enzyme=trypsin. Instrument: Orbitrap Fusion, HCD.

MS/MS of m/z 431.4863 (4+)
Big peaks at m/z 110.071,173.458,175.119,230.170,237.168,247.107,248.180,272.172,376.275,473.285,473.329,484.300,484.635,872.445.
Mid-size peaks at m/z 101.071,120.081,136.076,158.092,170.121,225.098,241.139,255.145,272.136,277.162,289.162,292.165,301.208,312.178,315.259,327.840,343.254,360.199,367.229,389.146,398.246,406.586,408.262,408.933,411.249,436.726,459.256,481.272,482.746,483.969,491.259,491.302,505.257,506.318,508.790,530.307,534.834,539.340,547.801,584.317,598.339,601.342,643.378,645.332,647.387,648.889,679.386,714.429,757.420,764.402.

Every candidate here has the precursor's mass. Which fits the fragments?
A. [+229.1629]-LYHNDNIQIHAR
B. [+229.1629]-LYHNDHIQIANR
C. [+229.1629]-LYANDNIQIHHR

Option: B; peptide: [+229.1629]-LYHNDHIQIANR. A count of matched b and y ions gives 7 for A, 13 for B and 5 for C.

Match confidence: 0.99
Fragment assignments: 101.071 is imm(Q), 110.071 is imm(H), 136.076 is imm(Y), 158.092 is y1-NH3+, 175.119 is y1+, 230.170 is tag ion, 272.136 is y2-NH3+, 289.162 is y2+, 315.259 is a1+, 343.254 is b1+, 360.199 is y3+, 436.726 is b5++, 473.285 is y4+, 505.257 is b6++, 506.318 is b2+, 584.317 is y5-NH3+, 601.342 is y5+, 643.378 is b3+, 714.429 is y6+, 757.420 is b4+, 872.445 is b5+